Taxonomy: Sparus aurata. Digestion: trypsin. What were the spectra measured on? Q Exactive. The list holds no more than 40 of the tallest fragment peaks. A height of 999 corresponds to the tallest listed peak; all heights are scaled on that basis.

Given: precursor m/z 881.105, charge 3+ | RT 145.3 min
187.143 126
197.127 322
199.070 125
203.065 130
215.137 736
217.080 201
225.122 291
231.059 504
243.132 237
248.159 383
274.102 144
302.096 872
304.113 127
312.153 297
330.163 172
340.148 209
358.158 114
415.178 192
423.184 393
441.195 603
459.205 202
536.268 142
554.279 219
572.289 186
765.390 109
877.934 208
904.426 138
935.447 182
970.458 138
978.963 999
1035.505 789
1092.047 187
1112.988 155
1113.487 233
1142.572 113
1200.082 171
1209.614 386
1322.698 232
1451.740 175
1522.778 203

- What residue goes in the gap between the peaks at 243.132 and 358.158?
  Spacing 115.026 -> aspartate (D), residue mass 115.027.

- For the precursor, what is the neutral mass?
  Neutral mass = 3 × (m/z − 1.00728) = 2640.293 Da.

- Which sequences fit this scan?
  ELDTLISDTMAELGTYRENIQTK
Posterior probability: 99%
Other possibilities: none

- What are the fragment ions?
  248.159 is y2+, 1209.614 is y10+, 1322.698 is y11+, 1451.740 is y12+, 1522.778 is y13+, 877.934 is y15++, 935.447 is y16++, 978.963 is y17++, 1035.505 is y18++, 1092.047 is y19++, 1142.572 is y20++, 1200.082 is y21++, 243.132 is b2+, 358.158 is b3+, 459.205 is b4+, 572.289 is b5+, 225.122 is b2-H2O+, 340.148 is b3-H2O+, 441.195 is b4-H2O+, 554.279 is b5-H2O+, 970.458 is b9-H2O+, 215.137 is a2+, 330.163 is a3+, 199.070 is internal DT-H2O, 203.065 is internal SD, 217.080 is internal DT, 304.113 is internal SDT